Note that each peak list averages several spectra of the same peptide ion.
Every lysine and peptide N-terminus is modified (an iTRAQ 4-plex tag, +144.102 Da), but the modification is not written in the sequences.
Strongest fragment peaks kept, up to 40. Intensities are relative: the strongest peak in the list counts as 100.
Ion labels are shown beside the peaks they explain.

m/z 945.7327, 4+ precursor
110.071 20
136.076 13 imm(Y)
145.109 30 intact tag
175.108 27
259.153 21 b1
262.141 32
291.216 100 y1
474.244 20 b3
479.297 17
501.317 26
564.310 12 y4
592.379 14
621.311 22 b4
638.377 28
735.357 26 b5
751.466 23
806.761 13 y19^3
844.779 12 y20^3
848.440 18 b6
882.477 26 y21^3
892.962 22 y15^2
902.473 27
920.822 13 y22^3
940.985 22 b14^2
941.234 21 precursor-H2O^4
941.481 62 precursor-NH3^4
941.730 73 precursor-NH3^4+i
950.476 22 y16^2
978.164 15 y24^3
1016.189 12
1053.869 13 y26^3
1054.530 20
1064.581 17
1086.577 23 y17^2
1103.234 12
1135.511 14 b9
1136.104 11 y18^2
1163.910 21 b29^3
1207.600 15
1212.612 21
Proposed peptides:
#1 NTNFNLGDDINFVKDAITSATERDIYTGDK, confident
Chemical formula: C156[13C]9H259N42[15N]3O56; Calculated monoisotopic mass: 3778.9015 Da; Bond coverage: 15 of 29; Order taken from the database: T2-N3, G7-D8, A16-Y26, T27-D29

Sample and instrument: The biological material was derived from Plasmodium falciparum. Fragmentation technique: HCD.